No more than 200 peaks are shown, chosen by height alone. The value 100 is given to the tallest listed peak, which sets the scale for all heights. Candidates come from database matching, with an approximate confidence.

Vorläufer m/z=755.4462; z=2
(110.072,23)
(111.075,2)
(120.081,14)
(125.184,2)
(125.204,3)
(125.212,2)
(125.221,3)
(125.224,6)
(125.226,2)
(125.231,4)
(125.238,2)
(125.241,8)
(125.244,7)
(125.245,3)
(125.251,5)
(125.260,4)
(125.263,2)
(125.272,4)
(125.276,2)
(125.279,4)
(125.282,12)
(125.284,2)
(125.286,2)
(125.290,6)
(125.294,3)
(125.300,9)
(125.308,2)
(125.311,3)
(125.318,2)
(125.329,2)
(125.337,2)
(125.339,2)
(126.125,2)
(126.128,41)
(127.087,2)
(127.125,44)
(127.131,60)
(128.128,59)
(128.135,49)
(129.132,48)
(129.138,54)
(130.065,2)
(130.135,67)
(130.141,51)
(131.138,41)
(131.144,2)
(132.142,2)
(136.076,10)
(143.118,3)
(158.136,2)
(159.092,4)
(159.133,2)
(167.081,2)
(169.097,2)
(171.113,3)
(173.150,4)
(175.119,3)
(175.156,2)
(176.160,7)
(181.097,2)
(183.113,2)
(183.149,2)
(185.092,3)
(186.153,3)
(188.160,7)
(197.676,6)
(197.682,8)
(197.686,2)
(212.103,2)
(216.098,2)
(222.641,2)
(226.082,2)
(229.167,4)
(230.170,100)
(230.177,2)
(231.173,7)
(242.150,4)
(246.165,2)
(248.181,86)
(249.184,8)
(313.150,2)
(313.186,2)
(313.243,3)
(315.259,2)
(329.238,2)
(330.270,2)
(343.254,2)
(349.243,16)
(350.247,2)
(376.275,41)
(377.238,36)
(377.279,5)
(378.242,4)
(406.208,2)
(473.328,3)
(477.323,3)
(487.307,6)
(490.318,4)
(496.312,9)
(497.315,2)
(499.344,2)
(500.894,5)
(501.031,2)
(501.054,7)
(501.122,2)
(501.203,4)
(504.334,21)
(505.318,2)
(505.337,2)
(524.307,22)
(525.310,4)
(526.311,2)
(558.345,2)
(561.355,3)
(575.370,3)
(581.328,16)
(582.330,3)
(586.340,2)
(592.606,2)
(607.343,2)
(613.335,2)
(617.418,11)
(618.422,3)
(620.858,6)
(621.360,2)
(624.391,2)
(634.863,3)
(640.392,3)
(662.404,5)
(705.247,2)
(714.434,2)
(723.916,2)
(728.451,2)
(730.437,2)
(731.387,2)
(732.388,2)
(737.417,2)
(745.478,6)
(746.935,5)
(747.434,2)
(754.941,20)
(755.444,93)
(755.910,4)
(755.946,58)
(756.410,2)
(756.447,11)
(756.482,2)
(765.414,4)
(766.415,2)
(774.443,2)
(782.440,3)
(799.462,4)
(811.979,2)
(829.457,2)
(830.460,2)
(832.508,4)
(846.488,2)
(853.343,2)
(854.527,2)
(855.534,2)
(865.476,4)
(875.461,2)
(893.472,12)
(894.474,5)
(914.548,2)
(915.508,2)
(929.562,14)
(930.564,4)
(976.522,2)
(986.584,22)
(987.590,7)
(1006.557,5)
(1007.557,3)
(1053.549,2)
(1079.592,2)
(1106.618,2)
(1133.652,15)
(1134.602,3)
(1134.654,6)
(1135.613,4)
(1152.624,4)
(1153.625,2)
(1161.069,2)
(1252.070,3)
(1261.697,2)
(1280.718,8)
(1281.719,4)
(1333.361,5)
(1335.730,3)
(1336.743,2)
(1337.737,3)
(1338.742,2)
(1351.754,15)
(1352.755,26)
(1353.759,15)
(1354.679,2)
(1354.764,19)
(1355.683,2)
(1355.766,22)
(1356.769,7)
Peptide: [+229.1629]-FFGPSQLQK[+229.1629] (prob. 0.99)
Modifications: a TMT 6/10/11-plex tag on the N-terminus and a TMT 6/10/11-plex tag on K9
Elemental formula: C66[13C]8H114N14[15N]2O17
Monoisotopic mass: 1508.8757 Da
Intensity explained: 64%
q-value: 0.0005
From protein: X-ray repair complementing defective repair in Chinese hamster cells 1 (XRCC1, A0A8C4ZH56)
Location: 109-117
Measured neutral mass: 1508.878 Da
Peak annotations: 230.170 (cleaved tag) | 755.444 (p++) | 130.135 (reporter) | 127.131 (reporter) | 128.128 (reporter) | 755.946 (p++ 13C) | 129.138 (reporter) | 130.141 (reporter) | 128.135 (reporter) | 129.132 (reporter) | 127.125 (reporter) | 126.128 (reporter) | 131.138 (reporter) | 376.275 (y1) | 377.238 (b1) | 524.307 (b2) | 986.584 (y7) | 504.334 (y2) | 581.328 (b3) | 349.243 (a1) | 1133.652 (y8) | 120.081 (immonium F) | 929.562 (y6) | 893.472 (b6) | 617.418 (y3) | 756.447 (p++ 13C2) | 496.312 (a2) | 231.173 (cleaved tag 13C) | 987.590 (y7 13C) | 1134.654 (y8 13C) | 745.478 (y4) | 487.307 (y2-NH3) | 746.935 (p-NH3++) | 1006.557 (b7) | 894.474 (b6 13C) | 377.279 (y1 13C) | 378.242 (b1 13C) | 865.476 (a6) | 525.310 (b2 13C) | 930.564 (y6 13C) | 832.508 (y5) | 765.414 (b5) | 582.330 (b3 13C) | 1007.557 (b7 13C) | 618.422 (y3 13C) | 132.142 (reporter 13C) | 737.417 (a5) | 766.415 (b5 13C) | 747.434 (p-NH3++ 13C) | 728.451 (y4-NH3) | 526.311 (b2 13C2) | 126.125 (reporter) | 875.461 (b6-H2O) | 313.150 (internal PSQ) | 131.144 (reporter) | 505.337 (y2 13C) | 497.315 (a2 13C) | 350.247 (a1 13C)

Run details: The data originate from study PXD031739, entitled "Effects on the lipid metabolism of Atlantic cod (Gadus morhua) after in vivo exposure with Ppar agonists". Derived from Gadus morhua. Juvenile male Atlantic cod were injected with the Ppar agonists WY-14,643 or GW501516 at low and high dose, or with solvent control. Liver proteomics with TMT 10-plex labelling was used to study effects on lipid metabolism. Sample conditions: material: liver. Proteins were digested with trypsin. The measurements used Q Exactive as the mass spectrometer and HCD for fragmentation.